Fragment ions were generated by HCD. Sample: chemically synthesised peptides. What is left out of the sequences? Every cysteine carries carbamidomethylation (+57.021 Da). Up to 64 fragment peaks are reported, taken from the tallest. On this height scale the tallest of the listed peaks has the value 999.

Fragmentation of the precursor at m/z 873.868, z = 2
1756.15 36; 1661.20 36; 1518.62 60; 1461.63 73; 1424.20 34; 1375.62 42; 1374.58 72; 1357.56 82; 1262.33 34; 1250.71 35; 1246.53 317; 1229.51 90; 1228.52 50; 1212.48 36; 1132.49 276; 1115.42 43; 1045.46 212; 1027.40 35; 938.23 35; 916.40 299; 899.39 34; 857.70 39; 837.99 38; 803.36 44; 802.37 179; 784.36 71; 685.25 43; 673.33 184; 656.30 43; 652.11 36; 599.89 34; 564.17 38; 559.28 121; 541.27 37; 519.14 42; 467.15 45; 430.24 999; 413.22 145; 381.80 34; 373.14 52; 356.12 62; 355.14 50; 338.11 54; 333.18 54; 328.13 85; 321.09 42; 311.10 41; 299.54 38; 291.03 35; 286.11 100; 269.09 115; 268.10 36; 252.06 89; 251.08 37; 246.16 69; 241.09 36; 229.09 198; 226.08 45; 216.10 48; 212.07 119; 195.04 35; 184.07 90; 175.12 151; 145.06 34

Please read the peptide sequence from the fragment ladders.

Taking the precursor at m/z 873.868 with its charge of 2+, we get a neutral mass of 1745.721 Da.

Beginning at water plus a proton (19.018), read the y ions from the C-terminus:
y1 175.12: +156.10 = R
y2 246.16: +71.04 = A
y3 333.18: +87.02 = S
y4 430.24: +97.06 = P
y5 559.28: +129.04 = E
y6 673.33: +114.05 = N
y7 802.37: +129.04 = E
y8 916.40: +114.03 = N
y9 1045.46: +129.06 = E
y10 1132.49: +87.03 = S
y11 1246.53: +114.04 = N
y12 1374.58: +128.05 = Q
y13 1461.63: +87.05 = S
The whole peptide (MH+) lies 285.10 above the last y ion, matching a gap that this step does not resolve

Stepping through the b ions from the N-terminus, beginning from a proton (1.007):
b2 229.09: +228.08 = a gap, perhaps M + P, or N + N
b3 286.11: +57.02 = G
b4 373.14: +87.03 = S

What the steps support is <gap 228.08>GSQNSENENEPSAR; they leave the rest open.

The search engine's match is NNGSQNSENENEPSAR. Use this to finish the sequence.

NN accounts for the 228.08 gap (calc. 228.086).
The peptide's calculated mass is 1745.720 Da.

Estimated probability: 99%
Fragment matches:
- y4+, 430.24
- y11+, 1246.53
- y8+, 916.40
- y10+, 1132.49
- y9+, 1045.46
- b2+, 229.09
- y6+, 673.33
- y7+, 802.37
- y1+, 175.12
- y4-NH3+, 413.22
- y5+, 559.28
- b2-NH3+, 212.07
- b3-NH3+, 269.09
- b3+, 286.11
- y11-NH3+, 1229.51
- y12-NH3+, 1357.56
- y13+, 1461.63
- y12+, 1374.58
- y7-H2O+, 784.36
- y2+, 246.16
- b4-NH3+, 356.12
- y14+, 1518.62
- y3+, 333.18
- b4+, 373.14
- b4-H2O+, 355.14
- y11-H2O+, 1228.52
- internal-SQ, 216.10
- b7-NH3+, 685.25
- y6-NH3+, 656.30
- y5-H2O+, 541.27
- b3-H2O+, 268.10
- internal-GS, 145.06
- y8-NH3+, 899.39